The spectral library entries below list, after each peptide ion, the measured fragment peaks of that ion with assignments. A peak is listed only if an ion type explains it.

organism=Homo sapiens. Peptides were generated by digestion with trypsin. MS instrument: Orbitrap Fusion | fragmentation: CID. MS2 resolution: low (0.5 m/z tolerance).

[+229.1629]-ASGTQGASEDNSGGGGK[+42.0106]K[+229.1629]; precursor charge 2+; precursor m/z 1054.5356
(603.5, 11) y(3)
(674.5, 19) b(5)
(717.4, 15) y(5)
(731.2, 12) b(6)
(773.1, 27) y(14)-H2O++
(774.3, 79) y(6)
(802.3, 60) b(7)
(975.9, 100) y(8)
(1018.6, 37) b(9)
(1019.5, 14) b(9) M+1
(1045.4, 53) precursor-H2O++
(1072.6, 15) y(9)-H2O
(1090.6, 24) y(9)
(1133.4, 73) b(10)
(1306.8, 36) y(11)
(1434.9, 46) y(13)
(1733.0, 19) b(17)
Estimated probability: 99%

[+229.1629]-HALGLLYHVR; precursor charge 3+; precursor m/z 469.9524
(304.8, 33) b(4)++
(344.4, 27) y(5)++
(361.3, 42) b(5)++
(367.3, 17) b(1)
(401.1, 19) y(6)++
(411.2, 49) y(3)
(417.8, 34) b(6)++
(438.1, 24) b(2)
(486.2, 95) y(8)++
(551.2, 14) b(3)
(574.3, 100) y(4)
(575.4, 14) y(4) M+1
(608.3, 37) b(4)
(617.3, 13) b(9)++
(687.3, 30) y(5)
(721.4, 38) b(5)
Estimated probability: 99%